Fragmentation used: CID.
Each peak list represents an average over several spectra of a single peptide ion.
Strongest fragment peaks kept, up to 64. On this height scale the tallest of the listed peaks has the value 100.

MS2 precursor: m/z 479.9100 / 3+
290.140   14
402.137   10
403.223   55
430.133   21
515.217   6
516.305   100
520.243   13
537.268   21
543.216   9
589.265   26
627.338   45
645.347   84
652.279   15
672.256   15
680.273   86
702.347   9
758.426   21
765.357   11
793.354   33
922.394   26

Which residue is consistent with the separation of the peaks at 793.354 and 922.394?
The separation is 129.040, consistent with glutamate (E) at residue mass 129.043.

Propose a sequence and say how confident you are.
1. LHPDGC(cam)LEIIDR, 0.99

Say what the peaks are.
290.140: y2 | 403.223: y3 | 516.305: y4 | 645.347: y5 | 758.426: y6 | 520.243: b5 | 680.273: b6 | 793.354: b7 | 922.394: b8 | 627.338: y5-H2O | 652.279: a6 | 765.357: a7 | 430.133: int PDGC(cam) | 543.216: int PDGC(cam)L | 672.256: int PDGC(cam)LE

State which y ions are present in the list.
y2, y3, y4, y5 and y6.

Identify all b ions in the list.
b5, b6, b7 and b8.

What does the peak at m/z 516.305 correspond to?
What appears at m/z 516.305 is y4, namely the last 4 residues (IIDR), charge 1+.

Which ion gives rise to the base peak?
m/z 516.305: y4, the last 4 residues (IIDR), charge 1+.